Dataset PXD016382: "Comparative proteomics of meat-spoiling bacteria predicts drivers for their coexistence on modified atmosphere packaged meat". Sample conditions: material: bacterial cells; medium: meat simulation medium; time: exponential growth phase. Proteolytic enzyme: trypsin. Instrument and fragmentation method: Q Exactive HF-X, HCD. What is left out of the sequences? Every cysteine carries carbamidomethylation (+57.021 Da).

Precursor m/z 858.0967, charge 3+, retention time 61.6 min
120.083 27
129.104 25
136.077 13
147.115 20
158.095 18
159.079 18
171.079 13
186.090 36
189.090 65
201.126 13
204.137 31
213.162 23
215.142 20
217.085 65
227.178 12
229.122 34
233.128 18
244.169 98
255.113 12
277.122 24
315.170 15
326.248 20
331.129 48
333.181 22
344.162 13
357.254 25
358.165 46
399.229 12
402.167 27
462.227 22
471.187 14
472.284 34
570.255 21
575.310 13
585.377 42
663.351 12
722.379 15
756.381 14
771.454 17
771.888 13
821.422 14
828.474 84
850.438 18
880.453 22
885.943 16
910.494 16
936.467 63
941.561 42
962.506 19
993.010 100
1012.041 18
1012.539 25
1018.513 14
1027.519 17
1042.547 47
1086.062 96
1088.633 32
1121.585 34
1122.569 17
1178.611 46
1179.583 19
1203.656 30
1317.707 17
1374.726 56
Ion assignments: [(120.083, "imm(F)"), (129.104, "y1-H2O"), (147.115, "y1"), (158.095, "int(NA-CO)"), (159.079, "int(AS)"), (186.090, "int(NA)"), (189.090, "a2"), (204.137, "y2"), (213.162, "int(VL)"), (215.142, "int(LT)"), (217.085, "b2"), (315.170, "y3-H2O"), (331.129, "b3"), (333.181, "y3"), (402.167, "b4"), (462.227, "y4"), (471.187, "b5-H2O"), (570.255, "b6-H2O"), (575.310, "y5"), (722.379, "y6"), (821.422, "y14++"), (880.453, "y8"), (885.943, "y15++"), (936.467, "y16++"), (993.010, "y17++"), (1027.519, "y9"), (1042.547, "y18++"), (1086.062, "y19++"), (1121.585, "y20++"), (1178.611, "y21++")]
Call: SENASVLTETDRELFSAFLEEGK [99%]
Calculated monoisotopic mass: 2571.2340 Da
Error: +13.3 ppm
Protein: Helicase-exonuclease AddAB subunit AddB (addB, A0AAW9K0A0)
Organism: Carnobacterium maltaromaticum
Observed mass: 2571.268 Da